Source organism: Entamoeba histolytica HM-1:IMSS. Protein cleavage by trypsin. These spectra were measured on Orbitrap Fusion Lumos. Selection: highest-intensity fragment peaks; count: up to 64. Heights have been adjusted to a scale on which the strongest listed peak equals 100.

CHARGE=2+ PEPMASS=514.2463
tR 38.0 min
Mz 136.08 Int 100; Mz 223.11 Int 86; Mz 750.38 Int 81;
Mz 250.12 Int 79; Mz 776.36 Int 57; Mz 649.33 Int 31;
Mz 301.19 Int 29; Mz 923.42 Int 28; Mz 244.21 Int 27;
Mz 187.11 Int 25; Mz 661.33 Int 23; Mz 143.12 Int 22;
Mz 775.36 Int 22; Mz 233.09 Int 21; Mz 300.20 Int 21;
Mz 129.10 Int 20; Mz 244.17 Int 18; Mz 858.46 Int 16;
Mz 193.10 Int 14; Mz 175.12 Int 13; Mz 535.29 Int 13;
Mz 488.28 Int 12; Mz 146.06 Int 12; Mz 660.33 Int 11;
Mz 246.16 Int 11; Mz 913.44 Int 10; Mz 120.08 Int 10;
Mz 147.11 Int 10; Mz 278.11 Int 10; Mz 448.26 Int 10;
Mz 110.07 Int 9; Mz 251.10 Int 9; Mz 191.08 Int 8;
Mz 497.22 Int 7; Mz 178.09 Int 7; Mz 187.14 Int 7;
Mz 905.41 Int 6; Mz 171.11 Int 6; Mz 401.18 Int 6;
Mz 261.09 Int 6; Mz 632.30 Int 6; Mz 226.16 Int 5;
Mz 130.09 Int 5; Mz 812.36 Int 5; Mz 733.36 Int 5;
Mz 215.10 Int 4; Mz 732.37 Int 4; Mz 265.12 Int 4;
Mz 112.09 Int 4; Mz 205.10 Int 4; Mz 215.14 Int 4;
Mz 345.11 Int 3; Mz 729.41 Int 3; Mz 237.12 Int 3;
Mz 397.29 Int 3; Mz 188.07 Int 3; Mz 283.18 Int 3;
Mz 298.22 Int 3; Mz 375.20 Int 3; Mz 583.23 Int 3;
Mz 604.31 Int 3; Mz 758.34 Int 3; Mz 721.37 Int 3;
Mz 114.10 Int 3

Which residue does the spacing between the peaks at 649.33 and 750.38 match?
They sit 101.05 apart, and that matches threonine (T) (residue mass 101.05).

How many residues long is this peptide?
Residues: 9.

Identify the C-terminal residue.
Lysine, i.e. K.

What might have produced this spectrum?
NYTNSFGPK
Reliability: high
Not ruled out: nothing close

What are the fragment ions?
  147.11 y1
  244.17 y2
  301.19 y3
  448.26 y4
  535.29 y5
  649.33 y6
  750.38 y7
  913.44 y8
  278.11 b2
  129.10 y1-18
  130.09 y1-17
  226.16 y2-18
  283.18 y3-18
  632.30 y6-17
  732.37 y7-18
  733.36 y7-17
  261.09 b2-17
  250.12 a2
  205.10 internal FG
  237.12 internal YT-28
  265.12 internal YT
  120.08 imm F
  136.08 imm Y